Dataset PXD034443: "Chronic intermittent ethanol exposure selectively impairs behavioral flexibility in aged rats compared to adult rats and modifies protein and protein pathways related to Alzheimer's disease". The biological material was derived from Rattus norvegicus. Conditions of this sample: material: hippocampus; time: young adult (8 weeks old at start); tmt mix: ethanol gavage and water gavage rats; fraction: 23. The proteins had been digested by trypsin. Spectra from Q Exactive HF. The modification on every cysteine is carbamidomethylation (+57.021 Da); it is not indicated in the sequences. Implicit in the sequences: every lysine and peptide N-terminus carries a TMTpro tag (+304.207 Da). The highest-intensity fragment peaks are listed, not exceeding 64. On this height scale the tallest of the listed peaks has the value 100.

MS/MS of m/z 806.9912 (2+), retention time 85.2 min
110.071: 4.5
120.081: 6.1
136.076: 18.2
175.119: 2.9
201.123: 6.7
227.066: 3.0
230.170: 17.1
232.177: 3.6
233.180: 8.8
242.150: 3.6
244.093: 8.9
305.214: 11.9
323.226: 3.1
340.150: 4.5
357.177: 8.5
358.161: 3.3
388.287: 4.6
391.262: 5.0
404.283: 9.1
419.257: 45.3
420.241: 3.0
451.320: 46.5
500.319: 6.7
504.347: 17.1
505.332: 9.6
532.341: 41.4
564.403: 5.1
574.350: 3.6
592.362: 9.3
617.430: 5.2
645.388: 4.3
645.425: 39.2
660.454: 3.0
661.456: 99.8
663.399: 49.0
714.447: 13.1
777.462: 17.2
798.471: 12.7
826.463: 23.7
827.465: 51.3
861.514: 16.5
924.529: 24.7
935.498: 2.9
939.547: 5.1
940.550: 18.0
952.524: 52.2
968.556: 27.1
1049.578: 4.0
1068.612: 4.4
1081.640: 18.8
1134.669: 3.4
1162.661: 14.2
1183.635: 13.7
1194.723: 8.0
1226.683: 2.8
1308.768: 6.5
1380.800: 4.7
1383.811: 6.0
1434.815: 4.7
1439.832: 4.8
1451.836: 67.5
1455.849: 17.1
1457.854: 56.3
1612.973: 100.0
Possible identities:
#1 NILCFPIK [99%]
Modified residues: only the fixed ones
Precursor mass error: +0.7 ppm
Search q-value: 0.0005
Protein match: cGMP-dependent 3',5'-cyclic phosphodiesterase (Pde2a, Q01062)
Protein positions: 489-496
Order taken from the database: C4-F5
What each peak is:
120.081 F immonium
305.214 intact tag
391.262 a1
419.257 b1
451.320 y1
504.347 a2
532.341 b2
564.403 y2
617.430 a3
645.425 b3
661.456 y3
798.471 precursor-NH3^2+
924.529 a5
935.498 b5-NH3
952.524 b5
968.556 y5
1049.578 b6
1081.640 y6
1134.669 a7
1162.661 b7
1194.723 y7
1612.973 precursor